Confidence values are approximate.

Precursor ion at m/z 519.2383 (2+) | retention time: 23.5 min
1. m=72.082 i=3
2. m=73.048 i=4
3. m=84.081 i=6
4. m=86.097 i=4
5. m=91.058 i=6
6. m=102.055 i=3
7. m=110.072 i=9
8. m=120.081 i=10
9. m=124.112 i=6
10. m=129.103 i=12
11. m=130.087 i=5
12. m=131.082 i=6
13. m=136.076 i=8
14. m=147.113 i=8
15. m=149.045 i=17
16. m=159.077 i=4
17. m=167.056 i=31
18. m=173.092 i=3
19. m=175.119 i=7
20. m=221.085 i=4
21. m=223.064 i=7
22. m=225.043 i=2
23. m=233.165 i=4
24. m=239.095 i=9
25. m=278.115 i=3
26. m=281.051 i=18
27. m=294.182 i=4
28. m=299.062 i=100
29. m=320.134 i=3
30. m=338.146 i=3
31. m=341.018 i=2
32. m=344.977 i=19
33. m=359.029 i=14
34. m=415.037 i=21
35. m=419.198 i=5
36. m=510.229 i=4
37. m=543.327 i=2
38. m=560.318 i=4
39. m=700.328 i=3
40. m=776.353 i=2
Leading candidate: EAHYNEFK
Assignment confidence: 0.99
Runners-up: nothing close
Modified residues: none; Elemental formula: C47H64N12O15; Calculated mass: 1036.4614 Da; Intensity explained: 22%; Source protein: Protein phosphatase inhibitor 2 (IPP-2) (Esi_0123_0083, D7FIU3); Residues: 161-168; Organism: Ectocarpus siliculosus; Order not shown by the fragments: E1-A2, Y4-E6
Fragment matches:
1. m=72.082 i=3 n/a
2. m=73.048 i=4 n/a
3. m=84.081 i=6 imm. K-17
4. m=86.097 i=4 n/a
5. m=91.058 i=6 n/a
6. m=102.055 i=3 a1
7. m=110.072 i=9 imm. H
8. m=120.081 i=10 imm. F
9. m=124.112 i=6 n/a
10. m=129.103 i=12 y1-18
11. m=130.087 i=5 y1-17
12. m=131.082 i=6 n/a
13. m=136.076 i=8 imm. Y
14. m=147.113 i=8 y1
15. m=149.045 i=17 n/a
16. m=159.077 i=4 n/a
17. m=167.056 i=31 n/a
18. m=173.092 i=3 a2
19. m=175.119 i=7 n/a
20. m=221.085 i=4 n/a
21. m=223.064 i=7 n/a
22. m=225.043 i=2 n/a
23. m=233.165 i=4 n/a
24. m=239.095 i=9 n/a
25. m=278.115 i=3 n/a
26. m=281.051 i=18 n/a
27. m=294.182 i=4 y2
28. m=299.062 i=100 n/a
29. m=320.134 i=3 b3-18
30. m=338.146 i=3 b3
31. m=341.018 i=2 n/a
32. m=344.977 i=19 n/a
33. m=359.029 i=14 n/a
34. m=415.037 i=21 n/a
35. m=419.198 i=5 y6^2
36. m=510.229 i=4 precursor-18^2
37. m=543.327 i=2 n/a
38. m=560.318 i=4 n/a
39. m=700.328 i=3 y5
40. m=776.353 i=2 n/a

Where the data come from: Origin (species): Ectocarpus siliculosus. The sample: strain: Ec32; material: histones from isolated nuclei; extract: acid-extracted histones, SDS-PAGE gel band, protease digest. Protein digestion was performed with trypsin. Acquisition: HCD on Q Exactive HF-X.